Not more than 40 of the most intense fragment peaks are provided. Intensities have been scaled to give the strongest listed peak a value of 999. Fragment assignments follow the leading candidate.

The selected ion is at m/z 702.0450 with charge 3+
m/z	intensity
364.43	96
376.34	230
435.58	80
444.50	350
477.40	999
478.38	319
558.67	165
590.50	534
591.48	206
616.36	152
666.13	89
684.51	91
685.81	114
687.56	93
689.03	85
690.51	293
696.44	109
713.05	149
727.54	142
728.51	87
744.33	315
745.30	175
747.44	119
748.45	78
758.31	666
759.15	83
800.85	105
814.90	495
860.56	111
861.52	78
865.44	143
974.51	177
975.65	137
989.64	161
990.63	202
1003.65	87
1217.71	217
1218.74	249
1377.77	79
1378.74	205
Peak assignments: 376.34 y1, 477.40 y2, 590.50 y3, 727.54 y4, 364.43 y4^2, 444.50 y5^2, 558.67 y7^2, 616.36 b4, 747.44 b5, 860.56 b6, 989.64 b7, 1217.71 b9, 1377.77 b10, 758.31 b11^2, 814.90 b12^2, 696.44 p-H2O^3, 478.38 y2+i, 591.48 y3+i, 728.51 y4+i, 861.52 b6+i
ID: (+229.16)-IGTDMLELDC(+57.02)HITK(+229.16)
Conf.: 0.99
Calculated mass: 2103.1110 Da
Precursor mass error: +1.0 ppm
Matched intensity: 64%
Cleavages seen: 9 of 13
Source protein: Lysophospholipase D GDPD1 (GDPD1, Q8N9F7)
Location: 66-79
Taxon: Homo sapiens

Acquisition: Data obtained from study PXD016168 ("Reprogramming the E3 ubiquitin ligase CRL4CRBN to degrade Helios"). Taxonomy: Homo sapiens. Conditions of this sample: run type: fraction series; strain: Jurkat; material: cells; health: T-cell acute lymphoblastic leukemia cell line; time: 4 hours; tmt channels: vehicle (DMSO) x3, ALV1 1 µM, ALV2 1 µM; fraction: 12. Proteins were cut into peptides with trypsin. Acquisition details: instrument Orbitrap Fusion Lumos, fragmentation CID. Low-resolution MS/MS; allow 0.5 m/z on fragment masses.